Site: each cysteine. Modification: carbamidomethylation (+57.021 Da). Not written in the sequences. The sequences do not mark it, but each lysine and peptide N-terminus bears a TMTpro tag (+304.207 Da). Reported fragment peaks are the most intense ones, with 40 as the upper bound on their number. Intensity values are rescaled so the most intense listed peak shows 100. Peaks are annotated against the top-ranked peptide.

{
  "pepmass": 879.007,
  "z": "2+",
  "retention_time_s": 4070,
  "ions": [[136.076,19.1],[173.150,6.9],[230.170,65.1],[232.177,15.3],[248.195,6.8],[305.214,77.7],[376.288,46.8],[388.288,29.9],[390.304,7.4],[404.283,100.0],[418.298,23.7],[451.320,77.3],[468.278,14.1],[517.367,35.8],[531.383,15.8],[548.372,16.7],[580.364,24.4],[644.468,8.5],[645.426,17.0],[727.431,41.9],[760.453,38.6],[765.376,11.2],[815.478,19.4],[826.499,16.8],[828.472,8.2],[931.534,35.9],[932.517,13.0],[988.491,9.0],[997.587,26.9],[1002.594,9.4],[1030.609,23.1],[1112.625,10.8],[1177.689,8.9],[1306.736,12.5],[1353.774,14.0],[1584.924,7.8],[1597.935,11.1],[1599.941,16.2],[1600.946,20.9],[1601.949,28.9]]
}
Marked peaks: y1 +K (451.320) | y2 +E (580.364) | y3 +F (727.431) | y4 +V (826.499) | b1 +V (404.283) | b2 +L (517.367) | b3 +Q (645.426) | b4 +D (760.453) | a1 (376.288) | whole tag (305.214)
Interpretation: VLQDGNVFEK
Match probability: 0.99
Modifications: only the fixed ones | Chemical formula: C67[13C]14H131N15[15N]4O23 | Monoisotopic mass: 1756.0016 Da | Bonds covered: 8 of 9 | Neutral mass: 1755.999 Da

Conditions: The material is from Arabidopsis thaliana. For digestion, trypsin was used. Fragmentation: HCD; instrument: Q Exactive HF.